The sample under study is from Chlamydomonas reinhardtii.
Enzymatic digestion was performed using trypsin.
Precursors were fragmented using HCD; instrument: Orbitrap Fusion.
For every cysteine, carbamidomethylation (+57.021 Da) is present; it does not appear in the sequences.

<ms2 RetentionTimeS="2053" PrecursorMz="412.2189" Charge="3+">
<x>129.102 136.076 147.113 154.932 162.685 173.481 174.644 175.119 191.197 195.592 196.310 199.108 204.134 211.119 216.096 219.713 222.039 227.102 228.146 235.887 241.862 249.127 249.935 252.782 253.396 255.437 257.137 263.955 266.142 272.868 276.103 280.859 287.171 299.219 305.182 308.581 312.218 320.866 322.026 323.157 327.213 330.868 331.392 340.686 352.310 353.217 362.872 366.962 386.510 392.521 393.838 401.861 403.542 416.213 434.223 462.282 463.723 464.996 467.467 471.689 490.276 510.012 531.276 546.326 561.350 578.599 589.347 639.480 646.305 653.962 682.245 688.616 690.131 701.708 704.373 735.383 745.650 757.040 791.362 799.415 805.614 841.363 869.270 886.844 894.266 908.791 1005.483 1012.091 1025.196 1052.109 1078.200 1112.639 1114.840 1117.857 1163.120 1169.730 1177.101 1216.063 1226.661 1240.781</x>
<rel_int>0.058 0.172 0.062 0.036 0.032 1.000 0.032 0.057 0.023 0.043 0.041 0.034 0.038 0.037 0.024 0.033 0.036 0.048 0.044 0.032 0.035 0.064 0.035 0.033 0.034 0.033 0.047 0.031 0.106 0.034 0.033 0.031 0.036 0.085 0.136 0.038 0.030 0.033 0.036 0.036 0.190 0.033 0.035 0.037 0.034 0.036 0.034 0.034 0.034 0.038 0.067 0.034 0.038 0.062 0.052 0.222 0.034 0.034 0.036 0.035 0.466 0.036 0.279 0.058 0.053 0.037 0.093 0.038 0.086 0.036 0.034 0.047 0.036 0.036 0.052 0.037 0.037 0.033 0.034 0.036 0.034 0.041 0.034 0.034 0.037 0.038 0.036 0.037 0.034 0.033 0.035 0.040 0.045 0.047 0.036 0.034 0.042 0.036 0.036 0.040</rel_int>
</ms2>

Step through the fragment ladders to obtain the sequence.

Neutral precursor mass: 1233.635 Da, from m/z 412.2189 at charge 3+.

y series from the C-terminal end, starting value H2O + H+ (19.018):
y1 147.113: +128.095 = K
y2 204.134: +57.021 = G
y3 305.182: +101.048 = T
y4 434.223: +129.041 = E
y5 531.276: +97.053 = P
y6 646.305: +115.029 = D
Subtracting the last y ion from MH+: 588.34 = a gap that this step does not resolve

For the b series, read from the N-terminus and start from a proton (1.007):
b2 228.146: +227.139 = a gap that could be A + R, or L/I + N, or Q + V
b3 327.213: +99.067 = V
b4 490.276: +163.063 = Y
b5 589.347: +99.071 = V
b6 704.373: +115.026 = D

Partial sequence: <227.139>VYVDPETGK.

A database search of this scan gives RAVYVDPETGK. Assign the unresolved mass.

RA accounts for the 227.139 gap (calc. 227.138).
The peptide's calculated mass is 1233.635 Da.

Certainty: confident
Fragment annotation:
y1 147.11
y2 204.13
y3 305.18
y4 434.22
y5 531.28
y5++ 266.14
y6 646.31
b2 228.15
b3 327.21
b4 490.28
b5 589.35
b6 704.37
y1-H2O 129.10
y3-H2O 287.17
y4-H2O 416.21
y5-H2O++ 257.14
b2-NH3 211.12
a3 299.22
a4 462.28
a5 561.35
immonium Y 136.08